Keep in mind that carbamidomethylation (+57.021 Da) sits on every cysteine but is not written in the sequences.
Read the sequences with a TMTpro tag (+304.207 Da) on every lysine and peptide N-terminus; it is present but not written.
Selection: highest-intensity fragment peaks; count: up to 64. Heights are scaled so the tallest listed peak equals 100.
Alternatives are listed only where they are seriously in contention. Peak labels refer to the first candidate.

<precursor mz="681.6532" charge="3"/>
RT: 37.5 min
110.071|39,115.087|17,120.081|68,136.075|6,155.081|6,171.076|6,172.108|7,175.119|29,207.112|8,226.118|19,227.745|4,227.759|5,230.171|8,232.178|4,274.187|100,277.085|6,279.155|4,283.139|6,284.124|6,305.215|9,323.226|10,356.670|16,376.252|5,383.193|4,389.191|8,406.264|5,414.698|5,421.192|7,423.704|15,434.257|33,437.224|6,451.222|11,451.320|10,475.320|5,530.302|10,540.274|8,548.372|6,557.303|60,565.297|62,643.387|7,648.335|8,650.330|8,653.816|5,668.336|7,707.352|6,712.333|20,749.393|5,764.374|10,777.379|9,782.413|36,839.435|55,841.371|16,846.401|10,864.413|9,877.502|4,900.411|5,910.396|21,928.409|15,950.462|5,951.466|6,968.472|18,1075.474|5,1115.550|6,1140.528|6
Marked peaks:
- 175.119: y1 +R
- 274.187: y2 +V
- 557.303: y5 +PAD
- 279.155: y5^2+
- 782.413: y7 +PQ
- 839.435: y8 +G
- 968.472: y9 +E
- 1115.550: y10 +F
- 434.257: b1 +E
- 565.297: b2 +M
- 712.333: b3 +M(ox)
- 841.371: b4 +E
- 928.409: b5 +S
- 1075.474: b6 +F
- 540.274: y5-17
- 668.336: y6-17
- 383.193: y7-17^2+
- 950.462: y9-18
- 648.335: b3-64
- 777.379: b4-64
- 864.413: b5-64
- 910.396: b5-18
- 406.264: a1
- 900.411: a5
- 155.081: internal GP
- 226.118: internal PQ
- 277.085: internal M(ox)E
- 283.139: internal GPQ
- 284.124: internal EGP
- 120.081: imm. F
- 305.215: intact tag
- 951.466: y9-18 iso1
Top hit: EMM(ox)ESFEGPQPADVR (very high)
Formula: C80[13C]7H136N20[15N]2O30S2 | Matched intensity: 70% | Backbone bonds with an ion: 11 of 14 | From protein: RNA-binding protein 5 (RBM5, P52756)

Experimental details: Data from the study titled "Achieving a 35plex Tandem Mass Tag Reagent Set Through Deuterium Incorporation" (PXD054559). Taxon: Homo sapiens. Sample details: material: cells. Peptides were produced with trypsin as the protease. The technique used to fragment the peptides was HCD.